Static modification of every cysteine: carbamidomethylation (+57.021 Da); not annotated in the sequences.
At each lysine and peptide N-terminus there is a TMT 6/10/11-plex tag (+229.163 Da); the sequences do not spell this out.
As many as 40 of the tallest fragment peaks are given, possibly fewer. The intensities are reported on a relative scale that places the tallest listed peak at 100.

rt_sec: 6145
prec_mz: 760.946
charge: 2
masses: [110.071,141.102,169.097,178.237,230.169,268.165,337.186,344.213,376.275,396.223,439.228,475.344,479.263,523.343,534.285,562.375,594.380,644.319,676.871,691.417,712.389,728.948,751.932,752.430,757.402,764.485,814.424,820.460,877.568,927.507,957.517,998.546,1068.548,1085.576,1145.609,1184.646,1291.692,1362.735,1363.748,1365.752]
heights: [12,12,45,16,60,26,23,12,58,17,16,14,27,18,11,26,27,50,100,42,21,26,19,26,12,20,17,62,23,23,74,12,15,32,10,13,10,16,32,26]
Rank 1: NGQDLGIAFK
Match probability: 0.99
Alternatives: none
Modifications: only the fixed ones | Chemical formula: C63[13C]8H115N15[15N]2O19 | Calculated mass: 1519.8764 Da | Bonds covered: 7 of 9 | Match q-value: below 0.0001
Peak identities:
tag ion	230.17
y1	376.28
b4	644.32
y3	594.38
p-17^2+	752.43
b7	927.51
y6	877.57
y5	764.49
p-18^2+	751.93
y2	523.34
b6	814.42
b5	757.40
b8	998.55
b1	344.21
b9	1145.61

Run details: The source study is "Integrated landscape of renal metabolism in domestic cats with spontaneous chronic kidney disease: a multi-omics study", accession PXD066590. The sample was obtained from Felis catus. Sample conditions: material: kidney cortex. Protease: trypsin. MS used: Orbitrap Fusion Lumos.